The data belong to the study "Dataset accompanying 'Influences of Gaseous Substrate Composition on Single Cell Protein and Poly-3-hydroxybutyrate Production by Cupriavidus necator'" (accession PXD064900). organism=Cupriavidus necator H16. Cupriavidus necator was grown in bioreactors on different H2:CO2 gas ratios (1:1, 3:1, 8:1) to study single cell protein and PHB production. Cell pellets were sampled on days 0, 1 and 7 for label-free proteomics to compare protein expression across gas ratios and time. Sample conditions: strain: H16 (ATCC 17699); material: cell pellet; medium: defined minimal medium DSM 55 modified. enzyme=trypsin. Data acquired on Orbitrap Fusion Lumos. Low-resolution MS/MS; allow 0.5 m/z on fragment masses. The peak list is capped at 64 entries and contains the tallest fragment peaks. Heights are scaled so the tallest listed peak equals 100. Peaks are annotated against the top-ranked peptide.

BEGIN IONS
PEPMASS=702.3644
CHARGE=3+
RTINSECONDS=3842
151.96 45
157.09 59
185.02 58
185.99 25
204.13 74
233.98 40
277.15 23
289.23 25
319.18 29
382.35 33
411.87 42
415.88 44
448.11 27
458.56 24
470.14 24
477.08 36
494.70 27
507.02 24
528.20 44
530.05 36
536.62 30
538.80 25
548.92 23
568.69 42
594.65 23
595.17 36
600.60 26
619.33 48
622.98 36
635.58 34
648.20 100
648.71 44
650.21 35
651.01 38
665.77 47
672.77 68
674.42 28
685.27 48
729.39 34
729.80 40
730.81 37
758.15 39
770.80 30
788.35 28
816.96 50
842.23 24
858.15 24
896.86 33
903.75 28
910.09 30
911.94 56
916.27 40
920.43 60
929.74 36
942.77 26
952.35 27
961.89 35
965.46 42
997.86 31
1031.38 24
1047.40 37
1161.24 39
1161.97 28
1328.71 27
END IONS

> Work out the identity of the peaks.
204.13 (y2 +GK); 319.18 (y3 +D); 448.11 (y4 +E); 648.20 (y6 +TV); 665.77 (y13^2); 896.86 (y17^2); 185.02 (b2 +IA); 530.05 (b10^2); 595.17 (b11^2 +E); 672.77 (b13^2 +GV); 729.39 (b14^2 +I); 770.80 (b15-H2O^2); 157.09 (a2); 942.77 (b18-H2O^2 or b18-NH3^2)

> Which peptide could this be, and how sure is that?
IAEAM(ox)DKVGKEGVITVEDGK
Conf.: near certain, 99%
Close rivals: none found

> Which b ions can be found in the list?
b2, b10, b11, b13 and b14.

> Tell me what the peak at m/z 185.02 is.
m/z: 185.02 | Ion: b2 | Description: the first 2 residues (IA), charge 1+

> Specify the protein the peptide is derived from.
Chaperonin GroEL (groEL, Q0KDR7), residues 162 to 181.

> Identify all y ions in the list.
y2, y3, y4, y6, y13 and y17.